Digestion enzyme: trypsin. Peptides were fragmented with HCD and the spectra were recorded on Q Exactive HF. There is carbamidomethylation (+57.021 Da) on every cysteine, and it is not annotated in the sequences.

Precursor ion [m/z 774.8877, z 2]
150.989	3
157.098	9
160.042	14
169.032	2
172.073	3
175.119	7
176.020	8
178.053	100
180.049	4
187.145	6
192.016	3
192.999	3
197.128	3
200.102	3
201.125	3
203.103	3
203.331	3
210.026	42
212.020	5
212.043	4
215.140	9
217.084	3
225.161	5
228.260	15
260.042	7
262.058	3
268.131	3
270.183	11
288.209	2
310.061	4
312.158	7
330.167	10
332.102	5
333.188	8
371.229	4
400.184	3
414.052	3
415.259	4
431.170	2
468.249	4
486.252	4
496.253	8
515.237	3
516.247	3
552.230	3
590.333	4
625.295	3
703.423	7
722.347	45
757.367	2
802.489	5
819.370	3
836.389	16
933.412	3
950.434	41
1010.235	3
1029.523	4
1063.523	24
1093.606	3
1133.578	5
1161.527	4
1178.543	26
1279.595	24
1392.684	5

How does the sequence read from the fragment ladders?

Precursor m/z 774.8877 at 2+ works out to 1547.761 Da neutral mass.

From the C-terminus, the y series, with water plus one proton (19.018) as its origin:
y1 175.119: +156.101 = R
y3 333.188: +158.069 = possibly A + S, or G + T (order not shown)
y4 496.253: +163.065 = Y
y5 625.295: +129.042 = E
y6 722.347: +97.052 = P
y7 836.389: +114.042 = N
y8 950.434: +114.045 = N
y9 1063.523: +113.089 = L/I
y10 1178.543: +115.020 = D
y11 1279.595: +101.052 = T
y12 1392.684: +113.089 = L/I
From the last y ion up to MH+: 156.08 = possibly R, or G + V (order not shown)

In the b series, reading runs from the N-terminus and begins at a proton (1.007):
b? 157.098: +156.091 = possibly R, or G + V (order not shown)
b? 270.183: +113.085 = L/I
b? 371.229: +101.046 = T
b? 486.252: +115.023 = D

Result: <156.091>LTDLNNPEY<158.069>R, incomplete where a mass is shown. Leu and Ile weigh the same, so both are written L.

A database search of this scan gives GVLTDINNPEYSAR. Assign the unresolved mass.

156.091: GV, 156.090 by calculation
158.069: SA, 158.069 by calculation
Whole peptide: calculated 1547.758 Da, measured 1547.761.

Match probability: 99%
Marked peaks:
* 157.098 = b2
* 175.119 = y1
* 187.145 = internal LT-CO
* 197.128 = internal LT-H2O
* 215.140 = internal LT
* 217.084 = internal TD
* 270.183 = b3
* 312.158 = internal LTD-H2O
* 330.167 = internal LTD
* 333.188 = y3
* 371.229 = b4
* 468.249 = b5-H2O
* 486.252 = b5
* 496.253 = y4
* 625.295 = y5
* 722.347 = y6
* 819.370 = y7-NH3
* 836.389 = y7
* 933.412 = y8-NH3
* 950.434 = y8
* 1063.523 = y9
* 1161.527 = y10-NH3
* 1178.543 = y10
* 1279.595 = y11
* 1392.684 = y12